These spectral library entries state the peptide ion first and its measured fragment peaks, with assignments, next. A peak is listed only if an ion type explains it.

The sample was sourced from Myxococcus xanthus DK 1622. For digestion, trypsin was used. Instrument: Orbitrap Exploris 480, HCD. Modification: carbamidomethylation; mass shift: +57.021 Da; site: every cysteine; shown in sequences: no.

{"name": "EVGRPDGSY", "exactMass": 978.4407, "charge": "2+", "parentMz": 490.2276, "mzs": [269.11,270.11,308.12,424.23,426.21,442.24,520.20,521.28,538.21,636.31,654.32,693.33,711.34,733.33,751.34,770.38,780.36,798.38], "intensities": [222,101,65,656,162,121,64,60,160,329,106,515,120,79,999,103,878,231], "ann": ["y2","int(PDG)","y3-H2O","b4-H2O","int(GRPD)","b4","y5-H2O","b5-H2O","y5","b6-H2O","b6","b7-H2O","b7","y7-H2O","y7","a8","b8-H2O","b8"]}
Conf.: confident

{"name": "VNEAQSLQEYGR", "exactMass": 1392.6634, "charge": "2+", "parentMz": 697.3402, "mzs": [315.13,343.16,395.20,397.17,524.25,652.30,765.39,852.42,980.47,1051.52,1162.56,1180.56], "intensities": [204,503,169,164,291,556,426,999,939,644,129,686], "ann": ["int(NEA)","b3","y3","b4-NH3","y4","y5","y6","y7","y8","y9","y10-H2O","y10"]}
Conf.: confident